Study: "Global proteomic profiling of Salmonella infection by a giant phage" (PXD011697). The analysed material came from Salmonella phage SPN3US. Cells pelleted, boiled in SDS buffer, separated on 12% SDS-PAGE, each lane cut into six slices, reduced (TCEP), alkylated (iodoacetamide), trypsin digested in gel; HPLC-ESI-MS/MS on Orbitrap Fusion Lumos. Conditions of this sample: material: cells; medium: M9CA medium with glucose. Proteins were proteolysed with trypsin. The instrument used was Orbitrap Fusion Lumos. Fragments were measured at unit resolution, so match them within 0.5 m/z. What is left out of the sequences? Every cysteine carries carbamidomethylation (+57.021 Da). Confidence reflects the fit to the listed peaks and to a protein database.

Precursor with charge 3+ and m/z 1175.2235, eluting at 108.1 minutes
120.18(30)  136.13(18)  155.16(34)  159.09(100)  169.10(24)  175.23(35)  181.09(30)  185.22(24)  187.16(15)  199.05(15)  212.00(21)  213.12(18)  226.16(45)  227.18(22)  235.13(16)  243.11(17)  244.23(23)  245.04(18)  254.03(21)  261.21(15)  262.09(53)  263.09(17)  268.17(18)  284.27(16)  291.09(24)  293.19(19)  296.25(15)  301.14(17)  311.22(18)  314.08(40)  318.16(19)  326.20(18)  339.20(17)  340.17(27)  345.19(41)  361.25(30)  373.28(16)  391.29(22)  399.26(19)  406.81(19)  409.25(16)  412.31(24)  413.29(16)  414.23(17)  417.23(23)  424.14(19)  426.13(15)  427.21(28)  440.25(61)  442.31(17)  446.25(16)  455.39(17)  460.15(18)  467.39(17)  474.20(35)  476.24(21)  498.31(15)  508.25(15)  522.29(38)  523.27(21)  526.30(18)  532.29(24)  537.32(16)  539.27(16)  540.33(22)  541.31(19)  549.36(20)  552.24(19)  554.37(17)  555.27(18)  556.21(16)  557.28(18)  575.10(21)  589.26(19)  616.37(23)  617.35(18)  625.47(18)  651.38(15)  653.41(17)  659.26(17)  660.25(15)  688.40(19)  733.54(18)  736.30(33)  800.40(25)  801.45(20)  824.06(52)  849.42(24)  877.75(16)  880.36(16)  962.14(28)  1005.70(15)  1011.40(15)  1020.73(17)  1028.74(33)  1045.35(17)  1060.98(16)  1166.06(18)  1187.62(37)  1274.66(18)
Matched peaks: y1+ +R (175.23); y3+ +AD (361.25); y3++ (181.09); y4+ +D (476.24); y5+ +L (589.26); y6+ +F (736.30); y7+ +L (849.42); y10+ +PQL (1187.62); y11+ +S (1274.66); y15++ (824.06); y16++ +L (880.36); b2+ +NM(+15.99) (262.09); b5+ +PES (575.10); a4+ (460.15); imm. F (120.18)
Proposed peptide: NM(+15.99)PESPEIFEQAM(+15.99)NNLPGAFSPQLLFLDADR
Estimated confidence: very high, 99%
Mods: oxidation on M2 and oxidation on M13
Molecular formula: C155H235N39O51S2
Calculated monoisotopic mass: 3522.6436 Da
Precursor mass error: +1.5 ppm
Intensity explained: 19%
Backbone bonds with an ion: 12 of 30
Observed mass: 3522.649 Da
Residues whose order the peaks leave open: N1-M2, P3-S5, P6-N15, P17-F20, P22-L24, A29-D30